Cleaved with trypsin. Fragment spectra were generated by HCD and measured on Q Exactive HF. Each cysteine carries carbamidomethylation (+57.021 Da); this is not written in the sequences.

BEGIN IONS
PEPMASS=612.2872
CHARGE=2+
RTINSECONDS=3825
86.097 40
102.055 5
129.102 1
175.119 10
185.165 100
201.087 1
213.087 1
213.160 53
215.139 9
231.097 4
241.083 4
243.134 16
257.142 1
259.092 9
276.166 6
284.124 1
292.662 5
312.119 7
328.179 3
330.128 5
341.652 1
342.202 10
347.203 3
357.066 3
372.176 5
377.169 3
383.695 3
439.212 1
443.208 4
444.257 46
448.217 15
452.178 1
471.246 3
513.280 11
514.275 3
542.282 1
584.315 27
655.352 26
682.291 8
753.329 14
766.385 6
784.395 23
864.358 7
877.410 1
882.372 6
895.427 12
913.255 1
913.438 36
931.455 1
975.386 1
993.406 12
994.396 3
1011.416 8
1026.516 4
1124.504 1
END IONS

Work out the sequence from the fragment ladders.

The precursor ion (m/z 612.2872, charge 2+) has a neutral mass of 1222.560 Da.

y ladder as read from the C-terminus, with water plus a proton (19.018) as the base:
y1 175.119: +156.101 = R
y2 276.166: +101.047 = T
y3 347.203: +71.037 = A
y4 444.257: +97.054 = P
y? 682.291: +238.034 = unidentified residues
y? 753.329: +71.038 = A
y? 882.372: +129.043 = E
y? 1011.416: +129.044 = E
y? 1124.504: +113.088 = L/I
Spacing between the final y ion and MH+: 99.06 = V

b-ion series, N-terminus onward, starting at 1.007 (a proton):
b2 213.160: +212.153 = a gap that could be L/I + V
b3 342.202: +129.042 = E
b4 471.246: +129.044 = E
b5 542.282: +71.036 = A

Putting the steps together: VLEEA[gap 238.034]PATR. This is not a full sequence. L is written for L/I.

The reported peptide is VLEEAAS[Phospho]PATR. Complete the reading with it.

The gap of 238.034 is AS[Phospho], calculated 238.035.
Its calculated mass is 1222.559 Da, and the precursor gives 1222.560.

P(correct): 0.99
Assignments: 86.10 -> imm. L/I, 102.06 -> imm. E, 175.12 -> y1, 185.17 -> a2, 201.09 -> internal EA, 213.16 -> b2, 215.14 -> internal LE-CO, 231.10 -> internal EE-CO, 241.08 -> internal EE-H2O, 243.13 -> internal LE, 257.14 -> y5-H3PO4²⁺, 259.09 -> internal EE, 276.17 -> y2, 292.66 -> y6-H3PO4²⁺, 312.12 -> internal EEA-H2O, 328.18 -> y7-H3PO4²⁺, 330.13 -> internal EEA, 341.65 -> y6²⁺, 342.20 -> b3, 347.20 -> y3, 372.18 -> internal LEE, 377.17 -> y7²⁺, 444.26 -> y4, 471.25 -> b4, 513.28 -> y5-H3PO4, 542.28 -> b5, 584.32 -> y6-H3PO4, 655.35 -> y7-H3PO4, 682.29 -> y6, 753.33 -> y7, 784.40 -> y8-H3PO4, 864.36 -> y8-H2O, 882.37 -> y8, 913.44 -> y9-H3PO4, 993.41 -> y9-H2O, 994.40 -> y9-NH3, 1011.42 -> y9, 1026.52 -> y10-H3PO4, 1124.50 -> y10